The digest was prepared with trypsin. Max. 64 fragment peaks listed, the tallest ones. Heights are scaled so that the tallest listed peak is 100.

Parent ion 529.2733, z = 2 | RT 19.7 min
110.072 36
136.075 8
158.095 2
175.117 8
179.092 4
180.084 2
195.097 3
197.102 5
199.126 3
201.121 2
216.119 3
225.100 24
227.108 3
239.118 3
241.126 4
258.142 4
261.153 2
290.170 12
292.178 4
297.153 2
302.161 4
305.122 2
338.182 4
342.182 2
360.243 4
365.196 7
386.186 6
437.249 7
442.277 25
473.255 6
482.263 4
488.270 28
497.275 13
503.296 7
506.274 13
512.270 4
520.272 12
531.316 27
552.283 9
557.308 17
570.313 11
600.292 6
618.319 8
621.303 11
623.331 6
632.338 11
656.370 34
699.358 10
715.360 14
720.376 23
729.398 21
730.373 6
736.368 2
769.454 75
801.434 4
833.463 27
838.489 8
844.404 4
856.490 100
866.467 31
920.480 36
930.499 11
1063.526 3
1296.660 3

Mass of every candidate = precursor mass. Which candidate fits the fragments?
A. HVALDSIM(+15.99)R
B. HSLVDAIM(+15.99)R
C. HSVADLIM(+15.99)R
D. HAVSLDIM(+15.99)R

Which one? B, HSLVDAIM(+15.99)R. Matching b and y ions: 2 for A, 10 for B, 4 for C and 2 for D.

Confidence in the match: 0.99
Matched peaks: 856.490 -> y8-CH4SO, 769.454 -> y7-CH4SO, 110.072 -> imm(H), 920.480 -> y8, 656.370 -> y6-CH4SO, 833.463 -> y7, 442.277 -> y4-CH4SO, 225.100 -> b2, 720.376 -> y6, 557.308 -> y5-CH4SO, 506.274 -> y4, 497.275 -> precursor-CH4SO^2, 520.272 -> precursor-H2O^2, 621.303 -> y5, 552.283 -> b5, 175.117 -> y1, 437.249 -> b4, 197.102 -> a2, 338.182 -> b3, 305.122 -> y2-NH3, 158.095 -> y1-NH3